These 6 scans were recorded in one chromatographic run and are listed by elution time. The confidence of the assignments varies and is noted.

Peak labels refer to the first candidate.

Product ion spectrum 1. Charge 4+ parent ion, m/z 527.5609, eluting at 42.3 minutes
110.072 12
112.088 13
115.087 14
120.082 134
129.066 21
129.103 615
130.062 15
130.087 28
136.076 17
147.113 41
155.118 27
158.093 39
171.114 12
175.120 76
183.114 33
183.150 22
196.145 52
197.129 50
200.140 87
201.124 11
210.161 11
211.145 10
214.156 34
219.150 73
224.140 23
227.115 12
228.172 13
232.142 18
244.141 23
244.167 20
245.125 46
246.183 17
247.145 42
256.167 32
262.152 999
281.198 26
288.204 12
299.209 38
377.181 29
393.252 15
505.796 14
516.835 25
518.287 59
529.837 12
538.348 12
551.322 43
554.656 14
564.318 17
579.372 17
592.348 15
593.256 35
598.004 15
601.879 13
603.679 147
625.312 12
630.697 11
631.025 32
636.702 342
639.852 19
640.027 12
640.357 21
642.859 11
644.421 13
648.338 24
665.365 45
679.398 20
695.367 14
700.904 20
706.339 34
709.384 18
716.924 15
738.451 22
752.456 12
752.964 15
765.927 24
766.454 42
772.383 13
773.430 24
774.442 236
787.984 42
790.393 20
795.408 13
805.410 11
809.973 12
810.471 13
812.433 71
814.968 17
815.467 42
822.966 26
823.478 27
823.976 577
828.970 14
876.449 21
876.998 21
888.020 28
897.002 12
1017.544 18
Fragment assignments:
y1	175.120
y2	262.152
y3	377.181
y5	593.256
y6	706.339
y7	805.410
y8	876.449
y11++	639.852
y14+++	554.656
y15+++	603.679
y16+++	636.702
y17+++	679.398
b2	200.140
b3	299.209
b9++	538.348
y1-NH3	158.093
y2-H2O	244.141
y2-NH3	245.125
y12-NH3++	709.384
y13-NH3++	773.430
y14-NH3++	822.966
b2-NH3	183.114
b3-H2O	281.198
b9-NH3++	529.837
int(AV)	171.114
int(LS)	201.124
int(VF-CO)	219.150
int(KV)	228.172
int(VF)	247.145
imm(R-NH3)	112.088
imm(F)	120.082
y11++ isotope	640.357
Rank 1: AKVFVKRFVRAVLSEDSR
Confidence: 99%
Chemical formula: C95H159N29O25
Calculated mass: 2106.2062 Da
Bond coverage: 13 of 17

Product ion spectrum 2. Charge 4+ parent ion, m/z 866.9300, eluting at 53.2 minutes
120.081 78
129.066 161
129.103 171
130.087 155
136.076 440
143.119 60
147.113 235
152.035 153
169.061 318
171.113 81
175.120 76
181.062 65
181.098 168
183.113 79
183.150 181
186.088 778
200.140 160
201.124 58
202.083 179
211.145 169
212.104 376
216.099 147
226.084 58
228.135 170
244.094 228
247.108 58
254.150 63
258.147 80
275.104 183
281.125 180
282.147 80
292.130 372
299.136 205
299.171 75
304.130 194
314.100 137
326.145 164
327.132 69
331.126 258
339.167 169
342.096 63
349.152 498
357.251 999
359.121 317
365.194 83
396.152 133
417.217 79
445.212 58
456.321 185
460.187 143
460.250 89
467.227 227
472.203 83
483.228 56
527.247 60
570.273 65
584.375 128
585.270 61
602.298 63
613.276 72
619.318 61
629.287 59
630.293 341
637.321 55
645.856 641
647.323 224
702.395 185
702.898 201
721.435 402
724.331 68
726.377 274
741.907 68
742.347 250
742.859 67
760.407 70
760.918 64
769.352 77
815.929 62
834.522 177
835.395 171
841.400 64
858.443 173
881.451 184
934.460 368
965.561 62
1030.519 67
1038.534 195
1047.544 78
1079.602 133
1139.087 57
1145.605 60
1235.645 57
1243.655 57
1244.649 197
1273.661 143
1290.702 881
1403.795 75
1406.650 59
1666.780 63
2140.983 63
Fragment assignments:
y1	147.113
y3	357.251
y4	456.321
y5	584.375
y6	721.435
y7	834.522
y8	965.561
y9	1079.602
y11	1290.702
y11++	645.856
y12	1403.795
y12++	702.395
y15++	881.451
y18++	1038.534
b2	186.088
b3	349.152
b6	647.323
y1-H2O	129.103
y1-NH3	130.087
y11-NH3	1273.661
y22-NH3++	1235.645
b2-NH3	169.061
b4-NH3	460.187
b6-NH3	630.293
a6	619.318
int(GL-CO)	143.119
int(GL)	171.113
int(LS-H2O)	183.113
int(LP-CO)	183.150
int(NL-CO)	200.140
int(LS)	201.124
int(NS)	202.083
int(LP)	211.145
int(PN)	212.104
int(SQ)	216.099
int(NL)	228.135
int(QD)	244.094
int(GLS)	258.147
int(PNS-H2O)	281.125
int(QY)	292.130
int(PNS)	299.136
int(QGL)	299.171
int(PNN)	326.145
int(DPN)	327.132
int(SQD)	331.126
int(DQD)	359.121
int(HQV)	365.194
int(LDQD)	472.203
int(PNNMI)	570.273
imm(Y)	136.076
y12++ isotope	702.898
Rank 1: GQYQGLSQDPNSLSNLDQDLPNNMIHQVPIK picked at isotope +1
Confidence: 50%
Not ruled out: GQYQGLSQDPN(+0.98)SLSNLDQDLPNNMIHQVPIK (25%); GQYQGLSQDPNSLSN(+0.98)LDQDLPNNMIHQVPIK (5%)

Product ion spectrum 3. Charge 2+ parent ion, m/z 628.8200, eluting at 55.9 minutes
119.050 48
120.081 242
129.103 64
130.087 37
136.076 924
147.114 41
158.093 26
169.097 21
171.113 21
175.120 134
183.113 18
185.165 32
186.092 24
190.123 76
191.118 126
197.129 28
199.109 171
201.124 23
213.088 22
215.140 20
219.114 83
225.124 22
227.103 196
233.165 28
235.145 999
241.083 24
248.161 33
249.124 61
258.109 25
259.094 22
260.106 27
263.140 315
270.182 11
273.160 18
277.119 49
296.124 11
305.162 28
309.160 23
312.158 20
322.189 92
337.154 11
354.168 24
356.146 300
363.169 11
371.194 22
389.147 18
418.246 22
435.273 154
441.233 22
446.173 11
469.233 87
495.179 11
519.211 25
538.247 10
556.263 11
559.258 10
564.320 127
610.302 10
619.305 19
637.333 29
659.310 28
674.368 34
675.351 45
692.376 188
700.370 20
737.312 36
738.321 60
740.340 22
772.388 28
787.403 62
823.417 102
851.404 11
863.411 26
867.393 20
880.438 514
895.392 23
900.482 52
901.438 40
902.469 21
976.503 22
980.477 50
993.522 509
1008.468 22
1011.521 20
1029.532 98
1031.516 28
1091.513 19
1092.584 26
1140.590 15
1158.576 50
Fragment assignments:
y1	175.120
y2	322.189
y3	435.273
y4	564.320
y5	692.376
y6	823.417
y7	880.438
y8	993.522
y9	1092.584
b2	263.140
y1-NH3	158.093
y2-NH3	305.162
y3-NH3	418.246
y5-H2O	674.368
y5-NH3	675.351
y7-NH3	863.411
y8-NH3	976.503
a2	235.145
int(LG)	171.113
int(QE)	258.109
int(MQ)	260.106
int(VLG)	270.182
int(QEL)	371.194
int(MQE)	389.147
int(GMQE)	446.173
imm(F)	120.081
imm(Y)	136.076
Rank 1: YVLGMQELFR picked at isotope +1
Confidence: 90%
Chemical formula: C58H90N14O15S
Calculated mass: 1254.6431 Da
Bond coverage: 9 of 9

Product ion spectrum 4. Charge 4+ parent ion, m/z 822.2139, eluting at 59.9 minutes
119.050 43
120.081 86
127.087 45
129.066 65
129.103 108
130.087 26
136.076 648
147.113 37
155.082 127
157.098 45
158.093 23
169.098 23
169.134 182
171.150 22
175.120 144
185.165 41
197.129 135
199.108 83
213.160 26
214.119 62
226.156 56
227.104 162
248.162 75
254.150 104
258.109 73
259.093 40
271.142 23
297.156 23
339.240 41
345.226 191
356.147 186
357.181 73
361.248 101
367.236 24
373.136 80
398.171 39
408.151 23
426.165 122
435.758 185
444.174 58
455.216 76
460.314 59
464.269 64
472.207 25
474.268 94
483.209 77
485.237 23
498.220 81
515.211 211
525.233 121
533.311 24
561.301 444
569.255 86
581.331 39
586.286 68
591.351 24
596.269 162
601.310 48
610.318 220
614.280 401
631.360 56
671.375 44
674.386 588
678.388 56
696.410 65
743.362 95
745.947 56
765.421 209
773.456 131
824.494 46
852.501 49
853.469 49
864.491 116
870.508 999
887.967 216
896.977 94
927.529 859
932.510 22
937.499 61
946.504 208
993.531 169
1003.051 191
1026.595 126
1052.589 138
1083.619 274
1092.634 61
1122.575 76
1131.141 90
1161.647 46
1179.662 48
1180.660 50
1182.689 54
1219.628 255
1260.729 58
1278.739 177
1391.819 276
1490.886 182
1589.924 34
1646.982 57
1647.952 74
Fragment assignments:
y1	175.120
y3	345.226
y4	474.268
y5	561.301
y6	674.386
y7	773.456
y8	870.508
y8++	435.758
y9	927.529
y9++	464.269
y10	1026.595
y11	1083.619
y12	1182.689
b2	129.066
b3	258.109
b4	373.136
b5	444.174
b6	515.211
b7	614.280
b18++	896.977
b19++	946.504
b20++	1003.051
b21++	1052.589
y1-NH3	158.093
y8-H2O	852.501
y11-H2O++	533.311
b5-H2O	426.165
b7-H2O	596.269
b18-H2O++	887.967
b19-H2O++	937.499
a7	586.286
int(GP-CO)	127.087
int(VG-CO)	129.103
int(GP)	155.082
int(VG)	157.098
int(PA)	169.098
int(VP-CO)	169.134
int(VL-CO)	185.165
int(VP)	197.129
int(VL)	213.160
int(GVG)	214.119
int(VGP)	254.150
int(PAQ)	297.156
int(DAAV)	357.181
int(GPVL)	367.236
Rank 1: GAEDAAVPAQKLRNNGISVLVVGVGPVLSEGLR
Confidence: 99%
Chemical formula: C143H245N43O45
Calculated mass: 3284.8205 Da
Bond coverage: 20 of 32

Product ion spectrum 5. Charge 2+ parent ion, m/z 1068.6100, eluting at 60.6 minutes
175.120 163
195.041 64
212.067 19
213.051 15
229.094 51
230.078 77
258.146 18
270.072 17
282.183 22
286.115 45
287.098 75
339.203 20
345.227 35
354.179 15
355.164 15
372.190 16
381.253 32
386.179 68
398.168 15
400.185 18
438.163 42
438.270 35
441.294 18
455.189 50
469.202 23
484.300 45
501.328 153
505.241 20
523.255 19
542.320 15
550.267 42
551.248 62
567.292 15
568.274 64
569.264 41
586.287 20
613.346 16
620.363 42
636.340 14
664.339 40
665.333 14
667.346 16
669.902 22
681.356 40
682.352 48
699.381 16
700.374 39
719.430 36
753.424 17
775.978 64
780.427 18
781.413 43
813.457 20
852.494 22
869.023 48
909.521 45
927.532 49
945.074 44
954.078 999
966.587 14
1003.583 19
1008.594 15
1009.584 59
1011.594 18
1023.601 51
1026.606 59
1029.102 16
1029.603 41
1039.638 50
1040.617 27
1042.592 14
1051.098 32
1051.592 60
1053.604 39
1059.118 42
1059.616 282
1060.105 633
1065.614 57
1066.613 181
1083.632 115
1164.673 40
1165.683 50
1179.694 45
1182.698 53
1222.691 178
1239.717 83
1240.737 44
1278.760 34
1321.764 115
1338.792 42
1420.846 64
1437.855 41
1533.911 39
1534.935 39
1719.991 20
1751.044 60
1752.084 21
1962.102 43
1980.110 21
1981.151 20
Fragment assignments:
y1	175.120
y4	501.328
y9	1026.606
y10	1083.632
y10++	542.320
y11	1182.698
y12	1239.717
y12++	620.363
y13	1338.792
y13++	669.902
y14	1437.855
y14++	719.430
y15++	775.978
y17++	869.023
y19++	954.078
y20++	1011.594
b2	230.078
b3	287.098
b4	400.185
b6	586.287
b11	1053.604
b20	1962.102
y4-NH3	484.300
y5-NH3	613.346
y6-NH3	700.374
y7-NH3	813.457
y9-H2O	1008.594
y9-NH3	1009.584
y10-H2O	1065.614
y10-NH3	1066.613
y11-NH3	1165.683
y12-NH3	1222.691
y13-NH3	1321.764
y14-NH3	1420.846
y15-NH3	1533.911
y19-H2O++	945.074
b2-H2O	212.067
b2-NH3	213.051
b3-NH3	270.072
b5-H2O	469.202
b6-H2O	568.274
b6-NH3	569.264
b7-H2O	681.356
b7-NH3	682.352
b8-H2O	780.427
b8-NH3	781.413
a4	372.190
precursor-H2O++	1059.616
precursor-NH3++	1060.105
int(GIS)	258.146
Rank 1: NN(+0.98)GISVLVVGVGPVLSEGLRR
Confidence: 99%
Chemical formula: C93H162N28O29
Calculated mass: 2135.2063 Da
Bond coverage: 13 of 20

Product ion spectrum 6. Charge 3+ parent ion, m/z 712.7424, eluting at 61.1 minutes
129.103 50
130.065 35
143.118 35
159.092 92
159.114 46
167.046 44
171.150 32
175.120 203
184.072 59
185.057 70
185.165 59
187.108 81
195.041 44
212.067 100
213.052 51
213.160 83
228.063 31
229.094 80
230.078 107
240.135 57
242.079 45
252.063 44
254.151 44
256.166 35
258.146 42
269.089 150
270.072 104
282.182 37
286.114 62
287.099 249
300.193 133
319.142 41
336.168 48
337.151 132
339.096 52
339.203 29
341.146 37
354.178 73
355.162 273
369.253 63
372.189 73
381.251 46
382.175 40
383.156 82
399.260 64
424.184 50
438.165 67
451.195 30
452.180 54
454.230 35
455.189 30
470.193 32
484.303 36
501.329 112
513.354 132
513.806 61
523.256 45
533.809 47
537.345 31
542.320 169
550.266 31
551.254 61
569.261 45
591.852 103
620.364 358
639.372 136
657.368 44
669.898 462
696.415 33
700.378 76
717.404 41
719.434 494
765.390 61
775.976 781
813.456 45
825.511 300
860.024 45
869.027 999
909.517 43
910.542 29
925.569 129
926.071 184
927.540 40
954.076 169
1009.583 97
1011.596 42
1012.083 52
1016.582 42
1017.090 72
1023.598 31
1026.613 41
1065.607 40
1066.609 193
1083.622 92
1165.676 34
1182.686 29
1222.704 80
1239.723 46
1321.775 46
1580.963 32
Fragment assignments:
y1	175.120
y4	501.329
y6	717.404
y9	1026.613
y9++	513.806
y10	1083.622
y10++	542.320
y11++	591.852
y12	1239.723
y12++	620.364
y13++	669.898
y14++	719.434
y15++	775.976
y16++	825.511
y17++	869.027
y18++	925.569
y19++	954.076
y20++	1011.596
b2	230.078
b3	287.099
y4-NH3	484.303
y6-NH3	700.378
y7-NH3	813.456
y9-NH3	1009.583
y10-NH3	1066.609
y10-NH3++	533.809
y11-NH3	1165.676
y12-NH3	1222.704
y13-NH3	1321.775
y17-H2O++	860.024
b2-H2O	212.067
b2-NH3	213.052
b3-H2O	269.089
b3-NH3	270.072
b4-H2O	382.175
b4-NH3	383.156
b5-NH3	470.193
b6-NH3	569.261
int(SV-CO)	159.114
int(VL-CO)	185.165
int(SV)	187.108
int(VL)	213.160
int(GIS-H2O)	240.135
int(VGP)	254.151
int(VVG)	256.166
int(GIS)	258.146
int(ISV-H2O)	282.182
int(ISV)	300.193
int(LVVG)	369.253
int(SVLV)	399.260
y18++ isotope	926.071
Rank 1: NN(+0.98)GISVLVVGVGPVLSEGLRR
Confidence: 98%
Chemical formula: C93H162N28O29
Calculated mass: 2135.2063 Da
Bond coverage: 15 of 20

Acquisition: Taxon: Homo sapiens. The digesting enzyme was trypsin. Precursors were fragmented using HCD.